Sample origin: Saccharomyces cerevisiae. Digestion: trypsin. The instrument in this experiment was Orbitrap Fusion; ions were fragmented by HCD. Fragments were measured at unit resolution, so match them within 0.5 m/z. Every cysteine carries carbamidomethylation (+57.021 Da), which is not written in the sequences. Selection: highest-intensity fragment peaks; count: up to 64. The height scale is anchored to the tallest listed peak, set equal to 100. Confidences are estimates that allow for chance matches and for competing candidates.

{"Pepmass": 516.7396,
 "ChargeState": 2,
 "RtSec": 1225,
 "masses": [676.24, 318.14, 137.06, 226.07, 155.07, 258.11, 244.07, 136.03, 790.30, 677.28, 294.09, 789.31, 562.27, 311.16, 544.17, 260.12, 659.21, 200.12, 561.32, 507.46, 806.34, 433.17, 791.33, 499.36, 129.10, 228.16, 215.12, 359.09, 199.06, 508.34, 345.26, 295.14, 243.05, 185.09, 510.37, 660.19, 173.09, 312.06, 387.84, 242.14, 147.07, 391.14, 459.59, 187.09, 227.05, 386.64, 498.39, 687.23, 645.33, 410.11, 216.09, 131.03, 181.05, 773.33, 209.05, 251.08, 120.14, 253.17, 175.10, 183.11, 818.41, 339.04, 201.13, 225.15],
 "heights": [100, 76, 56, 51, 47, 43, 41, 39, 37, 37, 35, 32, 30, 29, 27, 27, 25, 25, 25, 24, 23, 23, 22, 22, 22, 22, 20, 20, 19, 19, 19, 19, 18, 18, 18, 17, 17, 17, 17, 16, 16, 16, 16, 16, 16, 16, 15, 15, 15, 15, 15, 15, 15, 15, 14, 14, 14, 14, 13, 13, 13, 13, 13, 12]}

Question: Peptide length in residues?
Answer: Number of residues: 8.

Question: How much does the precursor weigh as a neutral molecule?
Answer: Taking the proton mass 1.00728 off the m/z and then multiplying by 2 gives 1031.465 Da.

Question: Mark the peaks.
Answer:
y5: 676.24
y2: 318.14
y1-H2O: 137.06
b2-H2O: 226.07
y1: 155.07
b2: 244.07
imm(Y): 136.03
y5 13C: 677.28
y6: 789.31
y4: 562.27
y4-H2O: 544.17
y5-NH3: 659.21
y3: 433.17

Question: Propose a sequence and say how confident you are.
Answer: ENINEDYK(+8.01)
Confidence: confident, 99%
Could also be: none found

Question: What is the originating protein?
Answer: Vacuolar-sorting protein BRO1 (BRO1, P48582), residues 134 to 141.

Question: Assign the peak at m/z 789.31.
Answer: The peak at m/z 789.31 comes from y6, that is, the last 6 residues (INEDYK), charge 1+.